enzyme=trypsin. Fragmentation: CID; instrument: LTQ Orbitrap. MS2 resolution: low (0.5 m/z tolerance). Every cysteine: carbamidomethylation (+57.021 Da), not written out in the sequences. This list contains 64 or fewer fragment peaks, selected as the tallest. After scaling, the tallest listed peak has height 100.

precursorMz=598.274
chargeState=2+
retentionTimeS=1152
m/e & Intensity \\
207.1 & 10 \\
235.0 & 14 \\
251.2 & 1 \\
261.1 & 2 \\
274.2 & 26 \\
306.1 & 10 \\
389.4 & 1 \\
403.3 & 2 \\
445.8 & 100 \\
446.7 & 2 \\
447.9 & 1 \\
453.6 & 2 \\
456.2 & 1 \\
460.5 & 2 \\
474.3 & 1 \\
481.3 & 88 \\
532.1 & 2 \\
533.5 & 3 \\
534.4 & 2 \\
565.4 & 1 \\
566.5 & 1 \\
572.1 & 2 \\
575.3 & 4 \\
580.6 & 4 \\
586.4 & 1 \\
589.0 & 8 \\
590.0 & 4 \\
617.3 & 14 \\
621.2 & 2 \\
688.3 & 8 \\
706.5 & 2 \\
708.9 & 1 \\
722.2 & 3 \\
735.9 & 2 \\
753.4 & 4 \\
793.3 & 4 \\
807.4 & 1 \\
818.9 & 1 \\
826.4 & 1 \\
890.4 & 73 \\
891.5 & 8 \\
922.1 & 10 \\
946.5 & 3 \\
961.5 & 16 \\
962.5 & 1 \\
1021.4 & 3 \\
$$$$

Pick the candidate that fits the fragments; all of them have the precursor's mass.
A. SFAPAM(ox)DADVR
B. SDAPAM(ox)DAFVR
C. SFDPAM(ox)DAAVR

SFAPAM(ox)DADVR, labeled A.

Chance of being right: 0.99
Fragment ions:
* 274.2 = y2 +VR
* 575.3 = y5 +DAD
* 722.2 = y6 +M(ox)
* 793.3 = y7 +A
* 890.4 = y8 +P
* 445.8 = y8 2+
* 961.5 = y9 +A
* 481.3 = y9 2+
* 235.0 = b2 +SF
* 306.1 = b3 +A
* 621.2 = b6 +PAM(ox)
* 807.4 = b8 +DA
* 922.1 = b9 +D
* 1021.4 = b10 +V
* 207.1 = a2
* 589.0 = prec-H2O 2+
* 891.5 = y8 iso1
* 962.5 = y9 iso1